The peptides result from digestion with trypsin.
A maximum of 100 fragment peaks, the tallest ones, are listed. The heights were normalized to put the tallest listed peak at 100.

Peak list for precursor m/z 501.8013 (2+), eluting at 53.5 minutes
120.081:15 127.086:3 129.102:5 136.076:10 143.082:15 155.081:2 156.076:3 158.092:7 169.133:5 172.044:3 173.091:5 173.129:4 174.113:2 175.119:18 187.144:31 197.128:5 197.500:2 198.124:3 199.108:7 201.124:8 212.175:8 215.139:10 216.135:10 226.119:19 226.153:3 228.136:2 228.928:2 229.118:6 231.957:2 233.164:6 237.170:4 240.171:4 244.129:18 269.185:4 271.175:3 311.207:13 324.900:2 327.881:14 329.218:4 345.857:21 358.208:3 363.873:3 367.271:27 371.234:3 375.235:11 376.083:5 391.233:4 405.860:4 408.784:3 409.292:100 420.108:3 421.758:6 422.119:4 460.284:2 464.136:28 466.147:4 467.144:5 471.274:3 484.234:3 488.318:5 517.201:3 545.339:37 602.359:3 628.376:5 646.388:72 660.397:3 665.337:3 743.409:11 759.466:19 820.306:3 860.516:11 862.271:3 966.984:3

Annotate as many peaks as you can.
{"175.119": "y1", "375.235": "y3", "488.318": "y4", "545.339": "y5", "646.388": "y6", "759.466": "y7", "860.516": "y8", "143.082": "b2", "244.129": "b3", "158.092": "y1-NH3", "271.175": "y2-NH3", "358.208": "y3-NH3", "371.234": "y7-H2O++", "421.758": "y8-H2O++", "226.119": "b3-H2O", "216.135": "a3"}

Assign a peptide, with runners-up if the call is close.
  AATLTGLSIR (confidence 99%)

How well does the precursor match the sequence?
The calculated value is m/z 501.8007, and the resulting error is +1.1 ppm.